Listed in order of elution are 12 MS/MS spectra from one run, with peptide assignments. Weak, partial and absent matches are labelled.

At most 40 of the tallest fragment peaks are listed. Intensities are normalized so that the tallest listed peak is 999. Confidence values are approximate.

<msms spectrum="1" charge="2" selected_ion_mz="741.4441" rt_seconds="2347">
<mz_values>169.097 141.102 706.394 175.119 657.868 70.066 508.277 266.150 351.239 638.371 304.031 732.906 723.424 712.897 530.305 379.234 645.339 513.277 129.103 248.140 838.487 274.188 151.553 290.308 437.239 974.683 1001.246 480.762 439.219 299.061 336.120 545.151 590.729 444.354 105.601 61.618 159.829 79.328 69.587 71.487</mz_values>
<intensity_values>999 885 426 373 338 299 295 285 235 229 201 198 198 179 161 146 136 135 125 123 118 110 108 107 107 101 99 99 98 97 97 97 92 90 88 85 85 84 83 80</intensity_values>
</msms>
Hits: unassigned
Some peaks fit a peptide that may have been co-isolated: APPIEHSIHQVVR/2 at m/z 741.91, with b2+ 169.097, y1+ 175.119, b3+ 266.150, y2+ 274.188, b4+ 379.234, b5+ 508.277, y5+ 638.371, b6+ 645.339, y7+ 838.487

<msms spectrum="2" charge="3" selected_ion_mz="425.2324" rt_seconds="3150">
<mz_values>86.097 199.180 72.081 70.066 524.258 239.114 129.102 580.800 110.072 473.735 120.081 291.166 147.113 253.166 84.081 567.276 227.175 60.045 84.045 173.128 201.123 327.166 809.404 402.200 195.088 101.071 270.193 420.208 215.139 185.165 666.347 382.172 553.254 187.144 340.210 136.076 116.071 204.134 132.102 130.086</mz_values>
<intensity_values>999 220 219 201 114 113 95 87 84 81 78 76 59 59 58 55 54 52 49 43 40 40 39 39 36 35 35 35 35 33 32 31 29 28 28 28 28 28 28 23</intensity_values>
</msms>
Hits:
1. LLSGGWEIDVGK [possible, 40%]
2. something else [possible, 60%]
Assignments:
- y1+, 147.113
- y2+, 204.134
- y10++, 524.258
- y11++, 580.800
- b2+, 227.175
- y1-H2O+, 129.102
- y1-NH3+, 130.086
- a2+, 199.180
- int(LS-CO), 173.128
- int(LS), 201.123
- immonium S, 60.045
- immonium V, 72.081
- immonium E-H2O, 84.045
- immonium K-NH3, 84.081
- immonium L/I, 86.097

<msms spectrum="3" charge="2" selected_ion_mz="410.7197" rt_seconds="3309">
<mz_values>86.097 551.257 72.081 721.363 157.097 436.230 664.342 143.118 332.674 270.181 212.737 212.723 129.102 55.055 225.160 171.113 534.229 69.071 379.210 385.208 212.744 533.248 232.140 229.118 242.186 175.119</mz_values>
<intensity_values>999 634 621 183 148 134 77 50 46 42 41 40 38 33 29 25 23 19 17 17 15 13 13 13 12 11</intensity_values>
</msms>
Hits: unassigned

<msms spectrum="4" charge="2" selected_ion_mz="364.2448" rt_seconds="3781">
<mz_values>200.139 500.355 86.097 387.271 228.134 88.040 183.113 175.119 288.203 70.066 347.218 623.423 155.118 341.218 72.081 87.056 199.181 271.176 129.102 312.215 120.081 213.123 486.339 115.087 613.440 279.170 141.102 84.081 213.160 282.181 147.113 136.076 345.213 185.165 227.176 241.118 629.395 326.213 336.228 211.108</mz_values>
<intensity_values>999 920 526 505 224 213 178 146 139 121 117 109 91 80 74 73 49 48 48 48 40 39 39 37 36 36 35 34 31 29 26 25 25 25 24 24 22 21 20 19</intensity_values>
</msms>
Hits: unknown

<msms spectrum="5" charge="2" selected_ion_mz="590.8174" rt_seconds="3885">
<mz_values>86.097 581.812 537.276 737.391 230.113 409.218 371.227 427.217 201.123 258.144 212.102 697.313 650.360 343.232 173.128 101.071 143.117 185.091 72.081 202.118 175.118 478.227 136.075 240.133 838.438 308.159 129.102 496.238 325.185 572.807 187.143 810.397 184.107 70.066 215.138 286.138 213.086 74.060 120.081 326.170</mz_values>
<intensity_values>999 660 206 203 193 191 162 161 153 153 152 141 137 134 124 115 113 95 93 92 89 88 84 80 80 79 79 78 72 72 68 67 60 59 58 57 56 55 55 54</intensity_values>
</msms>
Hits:
1. QTLTSLQSFR [confident, 98%]
Precursor error: -3.8 ppm; Matched intensity: 65%; From protein: ATP synthase subunit d, mitochondrial (CNAG_07487, J9VLM0); Taxon: Cryptococcus neoformans
Assignments:
- y1+, 175.118
- y3+, 409.218
- y4+, 537.276
- y5+, 650.360
- y6+, 737.391
- y7+, 838.438
- b2+, 230.113
- b2-H2O+, 212.102
- b2-NH3+, 213.086
- b3-H2O+, 325.185
- b3-NH3+, 326.170
- b4-NH3+, 427.217
- a1+, 101.071
- a2+, 202.118
- precursor-H2O++, 581.812
- int(TL-CO), 187.143
- int(TL), 215.138
- immonium T, 74.060
- immonium L/I, 86.097
- immonium F, 120.081
Likely interfering peptide: ISGLIYEETR/2 at m/z 590.81, with b2+ 201.123, b3+ 258.144, b4+ 371.227, y5+ 697.313, y6+ 810.397

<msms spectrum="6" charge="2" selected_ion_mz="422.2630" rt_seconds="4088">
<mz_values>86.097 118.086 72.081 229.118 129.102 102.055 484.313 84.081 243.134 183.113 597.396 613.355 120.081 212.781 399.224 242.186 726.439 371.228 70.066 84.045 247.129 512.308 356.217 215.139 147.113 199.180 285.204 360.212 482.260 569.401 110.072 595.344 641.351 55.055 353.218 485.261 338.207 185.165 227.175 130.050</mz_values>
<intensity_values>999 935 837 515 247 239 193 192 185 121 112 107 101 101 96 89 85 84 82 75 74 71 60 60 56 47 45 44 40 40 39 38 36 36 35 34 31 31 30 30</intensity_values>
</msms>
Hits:
1. LKEILEV [likely, 70%]
2. something else [unlikely, 30%]
Assignments:
- y1+, 118.086
- y2+, 247.129
- y3+, 360.212
- b2+, 242.186
- b3+, 371.228
- b4+, 484.313
- b5+, 597.396
- b6+, 726.439
- y2-H2O+, 229.118
- b3-H2O+, 353.218
- a5+, 569.401
- int(IL-CO), 199.180
- int(EI-CO), 215.139
- int(IL), 227.175
- int(EI), 243.134
- int(EIL-H2O), 338.207
- int(EIL), 356.217
- int(EILE), 485.261
- immonium V, 72.081
- immonium E-H2O, 84.045
- immonium K-NH3, 84.081
- immonium L/I, 86.097
- immonium E, 102.055

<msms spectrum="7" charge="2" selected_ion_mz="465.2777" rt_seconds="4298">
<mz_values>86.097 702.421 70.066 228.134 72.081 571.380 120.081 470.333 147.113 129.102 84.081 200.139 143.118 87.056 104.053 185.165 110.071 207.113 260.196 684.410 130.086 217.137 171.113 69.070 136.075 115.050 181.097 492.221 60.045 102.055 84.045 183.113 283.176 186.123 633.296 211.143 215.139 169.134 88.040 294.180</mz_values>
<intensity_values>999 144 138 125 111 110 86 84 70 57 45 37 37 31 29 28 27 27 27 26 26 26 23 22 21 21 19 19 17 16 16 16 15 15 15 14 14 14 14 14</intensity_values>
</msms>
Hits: no confident match

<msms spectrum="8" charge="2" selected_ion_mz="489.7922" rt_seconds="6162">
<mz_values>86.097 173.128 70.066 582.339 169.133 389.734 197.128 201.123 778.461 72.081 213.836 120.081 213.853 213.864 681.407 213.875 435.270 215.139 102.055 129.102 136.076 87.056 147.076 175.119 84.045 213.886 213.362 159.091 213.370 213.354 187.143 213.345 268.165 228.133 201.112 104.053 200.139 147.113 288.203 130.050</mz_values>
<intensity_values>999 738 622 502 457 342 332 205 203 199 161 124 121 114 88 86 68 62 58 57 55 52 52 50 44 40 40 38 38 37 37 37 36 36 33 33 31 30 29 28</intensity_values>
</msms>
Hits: no reliable match

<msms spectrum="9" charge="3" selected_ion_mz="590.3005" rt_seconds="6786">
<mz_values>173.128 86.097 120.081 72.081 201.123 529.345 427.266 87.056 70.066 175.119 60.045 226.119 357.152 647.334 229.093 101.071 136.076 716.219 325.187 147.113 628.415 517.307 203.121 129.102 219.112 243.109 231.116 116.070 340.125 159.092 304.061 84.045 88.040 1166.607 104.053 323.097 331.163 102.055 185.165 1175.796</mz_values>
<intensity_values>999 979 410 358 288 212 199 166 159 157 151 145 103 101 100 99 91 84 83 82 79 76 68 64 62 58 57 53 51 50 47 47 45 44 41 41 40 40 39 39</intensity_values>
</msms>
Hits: not identified

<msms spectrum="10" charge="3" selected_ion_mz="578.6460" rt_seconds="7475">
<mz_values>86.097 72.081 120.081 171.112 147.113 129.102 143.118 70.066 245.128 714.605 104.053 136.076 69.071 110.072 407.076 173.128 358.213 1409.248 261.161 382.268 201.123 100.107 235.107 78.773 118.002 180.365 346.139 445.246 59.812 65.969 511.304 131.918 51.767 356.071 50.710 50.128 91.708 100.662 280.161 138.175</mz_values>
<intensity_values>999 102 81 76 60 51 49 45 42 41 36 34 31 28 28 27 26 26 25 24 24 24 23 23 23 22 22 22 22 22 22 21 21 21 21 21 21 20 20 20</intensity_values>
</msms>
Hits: none found

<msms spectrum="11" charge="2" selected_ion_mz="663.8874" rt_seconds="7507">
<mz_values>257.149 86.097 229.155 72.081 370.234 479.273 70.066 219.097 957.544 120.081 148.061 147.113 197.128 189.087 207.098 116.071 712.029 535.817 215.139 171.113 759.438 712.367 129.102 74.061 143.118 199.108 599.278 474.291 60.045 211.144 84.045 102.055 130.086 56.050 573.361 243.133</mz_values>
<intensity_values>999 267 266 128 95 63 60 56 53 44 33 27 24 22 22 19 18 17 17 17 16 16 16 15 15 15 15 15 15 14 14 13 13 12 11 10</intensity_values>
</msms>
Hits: none found

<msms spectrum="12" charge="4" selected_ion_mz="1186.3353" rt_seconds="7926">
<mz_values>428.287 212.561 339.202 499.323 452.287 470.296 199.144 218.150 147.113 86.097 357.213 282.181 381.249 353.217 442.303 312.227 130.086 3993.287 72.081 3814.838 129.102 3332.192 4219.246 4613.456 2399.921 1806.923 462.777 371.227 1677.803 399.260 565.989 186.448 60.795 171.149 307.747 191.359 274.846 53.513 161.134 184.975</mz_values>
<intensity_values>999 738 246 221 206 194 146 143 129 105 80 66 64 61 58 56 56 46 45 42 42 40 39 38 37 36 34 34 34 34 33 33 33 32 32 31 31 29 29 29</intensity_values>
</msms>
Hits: unassigned

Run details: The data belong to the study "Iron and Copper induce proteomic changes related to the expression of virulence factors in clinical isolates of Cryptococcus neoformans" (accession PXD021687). In terms of species, the sample is from Cryptococcus neoformans VNI. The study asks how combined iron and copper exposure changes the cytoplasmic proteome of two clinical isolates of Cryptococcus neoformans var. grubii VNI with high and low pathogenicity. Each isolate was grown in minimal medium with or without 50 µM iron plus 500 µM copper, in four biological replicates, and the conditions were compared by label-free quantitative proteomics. Cells were broken by bead beating in lysis buffer and the cytoplasmic extract was cleaned on a concentrator gel. Proteins were reduced, alkylated and digested in-gel with trypsin. Label-free nanoLC-MS/MS was run on an EASY-nLC1000 with a Q Exactive HF. The protease here was trypsin. Measurements were performed with Q Exactive HF as the instrument.